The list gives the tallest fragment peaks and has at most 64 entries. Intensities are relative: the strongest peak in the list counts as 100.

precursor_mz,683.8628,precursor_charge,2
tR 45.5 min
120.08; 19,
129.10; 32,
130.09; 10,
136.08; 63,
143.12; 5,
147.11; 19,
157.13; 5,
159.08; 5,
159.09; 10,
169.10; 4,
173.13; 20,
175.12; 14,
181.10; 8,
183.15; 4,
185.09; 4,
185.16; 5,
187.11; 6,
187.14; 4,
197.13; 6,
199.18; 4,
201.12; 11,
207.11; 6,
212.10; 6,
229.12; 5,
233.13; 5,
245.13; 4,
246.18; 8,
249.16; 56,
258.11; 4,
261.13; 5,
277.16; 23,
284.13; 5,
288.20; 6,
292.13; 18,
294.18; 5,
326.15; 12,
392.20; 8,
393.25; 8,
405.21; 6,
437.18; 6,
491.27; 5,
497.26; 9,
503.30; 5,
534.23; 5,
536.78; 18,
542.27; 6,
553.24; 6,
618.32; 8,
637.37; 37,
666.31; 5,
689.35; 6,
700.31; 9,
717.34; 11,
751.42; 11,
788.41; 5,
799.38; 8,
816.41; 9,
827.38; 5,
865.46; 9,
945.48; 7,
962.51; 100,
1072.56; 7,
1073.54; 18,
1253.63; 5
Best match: IYQPNNPFFVK - 0.99
Modified residues: none
Elemental formula: C67H95N15O16
Share of listed intensity explained: 64%
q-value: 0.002
Ion assignments:
147.11 y1
246.18 y2
393.25 y3
637.37 y5
751.42 y6
865.46 y7
962.51 y8
1253.63 y10
277.16 b2
405.21 b3
129.10 y1-H2O
130.09 y1-NH3
945.48 y8-NH3
1073.54 y9-NH3
249.16 a2
212.10 int(PN)
245.13 int(PF)
292.13 int(YQ)
326.15 int(PNN)
392.20 int(PFF)
491.27 int(PFFV)
717.34 int(PNNPFF)
120.08 Imm-F
136.08 Imm-Y

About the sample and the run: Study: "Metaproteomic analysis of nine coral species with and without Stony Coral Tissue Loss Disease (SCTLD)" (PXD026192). Conditions of this sample: organism: Pseudodiploria clivosa; material: coral nubbin (tissue with skeleton). The enzyme used for digestion was trypsin. For these measurements the instrument was Orbitrap Fusion Lumos.